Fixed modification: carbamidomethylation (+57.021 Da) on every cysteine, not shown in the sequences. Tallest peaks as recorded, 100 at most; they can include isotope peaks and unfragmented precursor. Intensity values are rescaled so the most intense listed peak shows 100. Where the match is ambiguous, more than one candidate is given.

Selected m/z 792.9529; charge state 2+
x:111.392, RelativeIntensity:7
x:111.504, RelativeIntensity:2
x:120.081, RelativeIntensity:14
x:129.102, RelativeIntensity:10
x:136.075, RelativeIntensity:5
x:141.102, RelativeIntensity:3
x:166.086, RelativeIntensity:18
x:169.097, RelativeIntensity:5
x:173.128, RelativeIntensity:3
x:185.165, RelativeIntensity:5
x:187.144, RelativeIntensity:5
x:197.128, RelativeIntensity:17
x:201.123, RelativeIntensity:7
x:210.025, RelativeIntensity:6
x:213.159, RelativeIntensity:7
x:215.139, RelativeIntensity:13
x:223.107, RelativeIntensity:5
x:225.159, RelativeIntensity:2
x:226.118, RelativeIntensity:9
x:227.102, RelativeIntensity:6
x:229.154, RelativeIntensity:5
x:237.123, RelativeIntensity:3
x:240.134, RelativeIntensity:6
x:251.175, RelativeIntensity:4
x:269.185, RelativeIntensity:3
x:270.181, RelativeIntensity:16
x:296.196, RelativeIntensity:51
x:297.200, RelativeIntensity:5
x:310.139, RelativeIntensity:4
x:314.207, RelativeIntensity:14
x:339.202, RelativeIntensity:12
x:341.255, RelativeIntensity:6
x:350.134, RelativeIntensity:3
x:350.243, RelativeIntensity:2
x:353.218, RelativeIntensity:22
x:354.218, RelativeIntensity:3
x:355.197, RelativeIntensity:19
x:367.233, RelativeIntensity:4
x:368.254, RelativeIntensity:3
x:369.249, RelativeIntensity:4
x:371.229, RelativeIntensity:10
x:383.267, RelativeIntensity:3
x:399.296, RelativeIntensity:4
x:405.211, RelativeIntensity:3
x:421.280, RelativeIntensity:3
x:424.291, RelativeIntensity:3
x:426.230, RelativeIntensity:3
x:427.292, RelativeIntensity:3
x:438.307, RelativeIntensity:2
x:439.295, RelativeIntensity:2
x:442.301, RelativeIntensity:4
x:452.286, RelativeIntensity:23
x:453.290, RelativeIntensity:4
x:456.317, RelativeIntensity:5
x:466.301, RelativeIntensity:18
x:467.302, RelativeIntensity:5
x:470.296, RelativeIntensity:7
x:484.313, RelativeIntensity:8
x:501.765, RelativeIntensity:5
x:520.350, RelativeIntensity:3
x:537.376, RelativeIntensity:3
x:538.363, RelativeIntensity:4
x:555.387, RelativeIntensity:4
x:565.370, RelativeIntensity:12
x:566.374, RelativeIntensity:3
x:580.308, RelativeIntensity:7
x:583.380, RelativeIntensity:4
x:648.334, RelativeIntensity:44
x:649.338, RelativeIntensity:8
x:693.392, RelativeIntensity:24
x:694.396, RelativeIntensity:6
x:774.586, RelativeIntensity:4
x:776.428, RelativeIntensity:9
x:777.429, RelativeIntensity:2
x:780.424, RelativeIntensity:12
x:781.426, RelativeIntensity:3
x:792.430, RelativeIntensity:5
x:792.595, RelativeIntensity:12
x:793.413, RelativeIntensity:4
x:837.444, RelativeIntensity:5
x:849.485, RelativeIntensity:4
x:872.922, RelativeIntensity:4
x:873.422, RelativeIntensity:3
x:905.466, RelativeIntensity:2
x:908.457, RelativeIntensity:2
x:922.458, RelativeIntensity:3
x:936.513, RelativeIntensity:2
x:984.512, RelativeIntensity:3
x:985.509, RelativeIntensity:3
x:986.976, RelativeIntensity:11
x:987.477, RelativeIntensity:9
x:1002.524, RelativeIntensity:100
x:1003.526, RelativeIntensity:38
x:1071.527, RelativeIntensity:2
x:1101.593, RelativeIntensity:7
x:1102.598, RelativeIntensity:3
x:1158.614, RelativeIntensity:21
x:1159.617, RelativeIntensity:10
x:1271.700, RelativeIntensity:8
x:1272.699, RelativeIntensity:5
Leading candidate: LTVLGVPEKPQISGF - 99%
Mods: none
Formula: C74H121N17O21
Monoisotopic mass: 1583.8923 Da
Cleavages seen: 11 of 14
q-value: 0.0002
Precursor neutral mass: 1583.891 Da
Fragment ions:
imm F	120.081
y1	166.086
int TV-28	173.128
int VL-28	185.165
a2	187.144
b2-18	197.128
int TV	201.123
int VL	213.159
b2	215.139
y2	223.107
int PQ	226.118
int PE	227.102
int VLG	270.181
b3-18	296.196
b3-18 M+1	297.200
y3	310.139
b3	314.207
int PQI	339.202
int PEK	355.197
int LGVP	367.233
int VLGV	369.249
int TVLG	371.229
a4	399.296
y4-18	405.211
int PQIS	426.230
b4	427.292
a5	456.317
b5-18	466.301
b5-18 M+1	467.302
b5	484.313
y9(2+)	501.765
a6	555.387
b6-18	565.370
b6-18 M+1	566.374
int PEKPQ	580.308
b6	583.380
y6	648.334
y6 M+1	649.338
int PEKPQI	693.392
int PEKPQI M+1	694.396
y7	776.428
y7 M+1	777.429
y8	905.466
y9-18	984.512
y9-18 M+1	985.509
y9	1002.524
y9 M+1	1003.526
y10	1101.593
y10 M+1	1102.598
y11	1158.614
y11 M+1	1159.617
y12	1271.700
y12 M+1	1272.699

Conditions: Origin (species): Homo sapiens. Sample conditions: material: prefrontal cortex, sarkosyl-insoluble filament extract; clinical group: FTLD-TDP type C; extract: sarkosyl-insoluble, chymotrypsin digest; fraction: 2. The digesting enzyme was chymotrypsin. MS2 spectra: HCD, acquired on Q Exactive Plus.